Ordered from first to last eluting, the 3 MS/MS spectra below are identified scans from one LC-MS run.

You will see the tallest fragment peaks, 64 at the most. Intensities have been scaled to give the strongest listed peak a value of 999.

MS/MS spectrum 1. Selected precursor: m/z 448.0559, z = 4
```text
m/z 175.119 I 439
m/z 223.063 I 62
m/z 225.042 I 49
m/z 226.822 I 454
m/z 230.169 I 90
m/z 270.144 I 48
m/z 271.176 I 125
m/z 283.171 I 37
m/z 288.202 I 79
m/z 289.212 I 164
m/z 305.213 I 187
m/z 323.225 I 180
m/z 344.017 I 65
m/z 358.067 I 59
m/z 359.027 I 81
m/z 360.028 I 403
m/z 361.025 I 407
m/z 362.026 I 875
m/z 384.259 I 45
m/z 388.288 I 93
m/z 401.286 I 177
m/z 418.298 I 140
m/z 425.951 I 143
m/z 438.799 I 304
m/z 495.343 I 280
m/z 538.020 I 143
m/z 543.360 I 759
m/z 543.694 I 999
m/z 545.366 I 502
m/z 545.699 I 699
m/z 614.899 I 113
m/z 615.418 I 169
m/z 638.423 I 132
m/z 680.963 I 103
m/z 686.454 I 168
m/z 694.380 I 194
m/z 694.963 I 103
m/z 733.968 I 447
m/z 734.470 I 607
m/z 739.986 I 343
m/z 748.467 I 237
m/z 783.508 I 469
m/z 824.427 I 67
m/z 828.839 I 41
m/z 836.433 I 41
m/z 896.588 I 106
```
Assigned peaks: 175.119 (y(1)), 270.144 (PAT internal), 271.176 (y(2)-17), 288.202 (y(2)), 305.213 (whole tag), 384.259 (y(3)-17), 401.286 (y(3)), 425.951 (b(6)^3), 438.799 (b(2)-17^2), 495.343 (b(3)-17^2), 615.418 (y(5)), 638.423 (b(6)^2), 686.454 (y(6)), 694.963 (b(7)^2), 783.508 (y(7)), 896.588 (y(8))
Proposed peptide: [+304.2071]-RK[+304.2071]LPATIILR
How sure: very strong
Competing matches: none
Molecular formula: C70[13C]14H151N19[15N]4O18; Theoretical neutral mass: 1788.1959 Da

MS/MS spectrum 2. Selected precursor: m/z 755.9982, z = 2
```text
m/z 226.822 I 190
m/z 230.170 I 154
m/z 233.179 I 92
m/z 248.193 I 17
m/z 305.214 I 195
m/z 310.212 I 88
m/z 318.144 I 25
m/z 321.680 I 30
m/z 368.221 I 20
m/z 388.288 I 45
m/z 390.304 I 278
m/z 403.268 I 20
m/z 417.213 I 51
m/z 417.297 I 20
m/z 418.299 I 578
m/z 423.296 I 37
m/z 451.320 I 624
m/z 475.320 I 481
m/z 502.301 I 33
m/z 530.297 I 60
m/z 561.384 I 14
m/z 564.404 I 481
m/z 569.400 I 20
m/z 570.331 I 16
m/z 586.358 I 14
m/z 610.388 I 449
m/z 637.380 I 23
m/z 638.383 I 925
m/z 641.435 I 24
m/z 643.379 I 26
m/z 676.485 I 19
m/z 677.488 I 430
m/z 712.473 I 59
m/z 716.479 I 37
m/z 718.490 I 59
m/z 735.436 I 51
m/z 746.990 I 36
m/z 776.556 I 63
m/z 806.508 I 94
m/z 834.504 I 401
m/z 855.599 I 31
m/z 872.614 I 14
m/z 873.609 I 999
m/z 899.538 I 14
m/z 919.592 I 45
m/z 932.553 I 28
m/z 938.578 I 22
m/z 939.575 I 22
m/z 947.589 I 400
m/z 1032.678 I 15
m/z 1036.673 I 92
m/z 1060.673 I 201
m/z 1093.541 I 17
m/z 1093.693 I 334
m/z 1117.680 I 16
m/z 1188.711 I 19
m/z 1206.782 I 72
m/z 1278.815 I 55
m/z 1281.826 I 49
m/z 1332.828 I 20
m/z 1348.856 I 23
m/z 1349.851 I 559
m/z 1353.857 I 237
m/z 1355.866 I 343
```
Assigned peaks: 305.214 (whole tag), 310.212 (PVI internal), 318.144 (GYP internal), 390.304 (a(1)), 417.213 (GYPV internal), 418.299 (b(1)), 423.296 (PVII internal), 451.320 (y(1)), 475.320 (b(2)), 564.404 (y(2)), 610.388 (a(3)), 638.383 (b(3)), 677.488 (y(3)), 735.436 (b(4)), 746.990 (prec-18^2), 776.556 (y(4)), 806.508 (a(5)), 834.504 (b(5)), 873.609 (y(5)), 919.592 (a(6)), 947.589 (b(6)), 1032.678 (a(7)), 1036.673 (y(6)), 1060.673 (b(7)), 1093.693 (y(7))
Proposed peptide: [+304.2071]-IGYPVIIK[+304.2071]
How sure: very strong
Competing matches: none
Molecular formula: C61[13C]14H125N11[15N]4O16; Theoretical neutral mass: 1509.9780 Da

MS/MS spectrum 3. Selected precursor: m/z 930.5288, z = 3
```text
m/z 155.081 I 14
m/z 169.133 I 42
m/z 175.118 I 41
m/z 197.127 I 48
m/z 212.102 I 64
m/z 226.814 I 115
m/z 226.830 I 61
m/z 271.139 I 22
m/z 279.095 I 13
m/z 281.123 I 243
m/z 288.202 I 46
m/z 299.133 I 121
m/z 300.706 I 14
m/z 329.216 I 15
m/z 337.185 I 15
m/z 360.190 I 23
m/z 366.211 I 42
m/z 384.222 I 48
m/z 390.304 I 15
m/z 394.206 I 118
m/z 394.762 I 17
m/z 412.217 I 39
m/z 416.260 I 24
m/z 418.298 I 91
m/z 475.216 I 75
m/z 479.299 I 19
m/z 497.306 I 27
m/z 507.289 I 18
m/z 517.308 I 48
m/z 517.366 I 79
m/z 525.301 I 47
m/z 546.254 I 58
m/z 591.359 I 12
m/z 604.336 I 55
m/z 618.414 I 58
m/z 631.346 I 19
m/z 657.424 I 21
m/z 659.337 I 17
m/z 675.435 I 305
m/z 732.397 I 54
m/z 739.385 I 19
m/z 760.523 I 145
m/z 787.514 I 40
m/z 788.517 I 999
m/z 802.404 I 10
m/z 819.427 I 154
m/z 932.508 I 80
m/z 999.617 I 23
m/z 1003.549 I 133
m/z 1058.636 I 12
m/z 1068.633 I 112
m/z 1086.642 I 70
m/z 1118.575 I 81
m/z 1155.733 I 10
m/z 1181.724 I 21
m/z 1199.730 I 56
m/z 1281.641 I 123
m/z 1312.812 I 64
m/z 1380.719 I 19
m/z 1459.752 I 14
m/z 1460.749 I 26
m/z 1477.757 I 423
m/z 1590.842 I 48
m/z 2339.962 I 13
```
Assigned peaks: 155.081 (PG internal), 169.133 (PV-28 internal), 175.118 (y(1)), 197.127 (PV internal), 212.102 (PGG internal), 279.095 (YD internal), 288.202 (y(2)), 299.133 (PGGS internal), 360.190 (PVY internal), 390.304 (a(1)), 412.217 (PGGSI internal), 416.260 (y(3)), 418.298 (b(1)), 475.216 (PVYD internal), 517.308 (y(4)), 517.366 (b(2)), 525.301 (PGGSIL internal), 546.254 (PVYDA internal), 604.336 (y(5)), 618.414 (b(3)), 657.424 (b(4)-18), 659.337 (PVYDAL internal), 675.435 (b(4)), 732.397 (y(6)), 739.385 (y(13)^2), 760.523 (a(5)), 788.517 (b(5)), 802.404 (y(7)-17), 819.427 (y(7)), 932.508 (y(8)), 999.617 (b(8)), 1003.549 (y(9)), 1068.633 (b(9)-18), 1086.642 (b(9)), 1118.575 (y(10)), 1181.724 (b(10)-18), 1199.730 (b(10)), 1281.641 (y(11)), 1312.812 (b(11)), 1380.719 (y(12)), 1459.752 (y(13)-18), 1477.757 (y(13)), 1590.842 (y(14))
Proposed peptide: [+304.2071]-IVTGIPGGSILPVYDALSQSTQIR
How sure: very strong
Competing matches: none
Molecular formula: C119[13C]7H210N30[15N]2O38; Theoretical neutral mass: 2788.5659 Da

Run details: Peptides were generated by digestion with trypsin. The measurements were made on Orbitrap Fusion Lumos.